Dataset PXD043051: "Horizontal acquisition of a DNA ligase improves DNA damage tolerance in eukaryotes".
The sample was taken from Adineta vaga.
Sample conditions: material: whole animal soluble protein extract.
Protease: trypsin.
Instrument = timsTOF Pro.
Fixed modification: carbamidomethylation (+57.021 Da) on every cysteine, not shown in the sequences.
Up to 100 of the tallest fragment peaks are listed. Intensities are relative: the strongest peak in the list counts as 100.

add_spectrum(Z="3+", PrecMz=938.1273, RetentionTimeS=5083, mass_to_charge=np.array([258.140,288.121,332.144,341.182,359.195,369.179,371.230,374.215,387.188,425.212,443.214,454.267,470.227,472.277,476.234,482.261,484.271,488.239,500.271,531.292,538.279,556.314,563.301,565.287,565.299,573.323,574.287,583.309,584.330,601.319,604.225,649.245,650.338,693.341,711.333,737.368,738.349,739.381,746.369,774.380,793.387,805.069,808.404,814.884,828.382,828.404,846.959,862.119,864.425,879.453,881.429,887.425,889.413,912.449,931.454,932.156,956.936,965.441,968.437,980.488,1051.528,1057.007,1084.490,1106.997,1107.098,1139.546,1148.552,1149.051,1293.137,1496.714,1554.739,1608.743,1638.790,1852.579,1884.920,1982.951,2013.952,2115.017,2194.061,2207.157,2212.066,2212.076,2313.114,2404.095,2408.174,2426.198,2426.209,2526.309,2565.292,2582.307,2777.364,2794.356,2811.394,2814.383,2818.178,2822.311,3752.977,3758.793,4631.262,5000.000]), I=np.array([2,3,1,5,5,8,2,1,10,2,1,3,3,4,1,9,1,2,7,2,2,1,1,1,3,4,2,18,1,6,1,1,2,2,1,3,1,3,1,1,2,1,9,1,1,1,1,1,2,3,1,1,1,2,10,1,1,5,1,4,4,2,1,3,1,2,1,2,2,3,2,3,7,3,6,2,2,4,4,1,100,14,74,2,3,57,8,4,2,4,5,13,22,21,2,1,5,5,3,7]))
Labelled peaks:
* 531.292 = y4+
* 828.382 = y6+
* 965.441 = y7+
* 1496.714 = y12+
* 1638.790 = y14+
* 1884.920 = y16+
* 2013.952 = y17+
* 2115.017 = y18+
* 2212.066 = y19+
* 2313.114 = y20+
* 2426.198 = y21+
* 2582.307 = y23+
* 288.121 = b3+
* 387.188 = b4+
* 500.271 = b5+
* 601.319 = b6+
* 2194.061 = y19-H2O+
* 1148.552 = y20-NH3++
* 2408.174 = y21-H2O+
* 369.179 = b4-H2O+
* 482.261 = b5-H2O+
* 583.309 = b6-H2O+
* 359.195 = a4+
* 472.277 = a5+
* 573.323 = a6+
* 371.230 = internal-TGVI
* 574.287 = internal-PTEFV
* 1149.051 = y20-NH3++ isotope
Putative IDs:
- ETGVITPTEFVAAGDFLVHHCPTWK (0.99)
PTMs: only the fixed ones
Formula: C129H190N32O37S
Calculated mass: 2811.3690 Da
Precursor mass error: -3.2 ppm
Explained intensity: 60%
Bonds covered: 13 of 24
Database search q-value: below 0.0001
Precursor neutral mass: 2811.360 Da